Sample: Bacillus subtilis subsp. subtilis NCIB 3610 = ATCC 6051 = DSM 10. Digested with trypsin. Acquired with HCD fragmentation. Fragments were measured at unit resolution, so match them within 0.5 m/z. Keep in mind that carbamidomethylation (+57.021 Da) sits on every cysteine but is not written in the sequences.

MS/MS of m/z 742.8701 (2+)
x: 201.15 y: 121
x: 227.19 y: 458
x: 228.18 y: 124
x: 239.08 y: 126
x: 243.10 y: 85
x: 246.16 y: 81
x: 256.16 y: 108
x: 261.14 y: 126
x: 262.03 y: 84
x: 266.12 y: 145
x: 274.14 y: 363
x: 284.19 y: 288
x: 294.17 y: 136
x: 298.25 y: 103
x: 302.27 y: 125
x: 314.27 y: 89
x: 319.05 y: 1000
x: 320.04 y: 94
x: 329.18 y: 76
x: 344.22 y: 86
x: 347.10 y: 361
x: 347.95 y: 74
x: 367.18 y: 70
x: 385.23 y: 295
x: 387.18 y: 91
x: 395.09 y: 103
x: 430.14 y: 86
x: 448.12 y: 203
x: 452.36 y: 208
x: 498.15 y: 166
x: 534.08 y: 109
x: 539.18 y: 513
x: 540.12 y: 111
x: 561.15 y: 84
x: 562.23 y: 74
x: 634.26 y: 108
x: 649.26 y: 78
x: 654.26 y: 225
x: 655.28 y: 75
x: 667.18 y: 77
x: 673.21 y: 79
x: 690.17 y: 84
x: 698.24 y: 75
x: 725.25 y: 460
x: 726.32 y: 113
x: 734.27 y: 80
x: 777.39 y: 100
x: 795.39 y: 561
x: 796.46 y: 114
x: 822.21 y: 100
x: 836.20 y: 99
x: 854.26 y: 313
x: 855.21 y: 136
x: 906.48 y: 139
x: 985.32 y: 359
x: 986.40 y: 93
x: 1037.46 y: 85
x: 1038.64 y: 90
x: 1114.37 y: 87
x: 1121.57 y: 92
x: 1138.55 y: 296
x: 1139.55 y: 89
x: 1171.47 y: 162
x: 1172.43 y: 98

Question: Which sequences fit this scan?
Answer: CWTNQPSLLTHK
Conf.: very high
Could also be: none found

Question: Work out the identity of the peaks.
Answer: y_2-H2O+ 266.12 | y_2+ 284.19 | a_2+ 319.05 | b_2-H2O+ 329.18 | b_2+ 347.10 | y_3-H2O+ 367.18 | y_3+ 385.23 | b_3-H2O+ 430.14 | b_3+ 448.12 | y_4+ 498.15 | a_4+ 534.08 | b_5-NH3+ 673.21 | b_5+ 690.17 | y_6+ 698.24 | y_7-H2O+ 777.39 | y_7+ 795.39 | y_7+ isotope 796.46 | y_8-NH3+ 906.48 | y_9+ 1037.46 | y_10-NH3+ 1121.57 | y_10+ 1138.55 | y_10+ isotope 1139.55

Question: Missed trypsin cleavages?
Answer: No, none.

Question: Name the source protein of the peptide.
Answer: Oligopeptide transport ATP-binding protein AppD (appD, P42064), residues 299 to 310.

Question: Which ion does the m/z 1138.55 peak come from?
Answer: The ion observed at m/z 1138.55 is y_10+. It represents the last 10 residues (TNQPSLLTHK), charge 1+.

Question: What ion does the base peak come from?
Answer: The peak at m/z 319.05 is a_2+: the first 2 residues (CW), charge 1+, minus CO.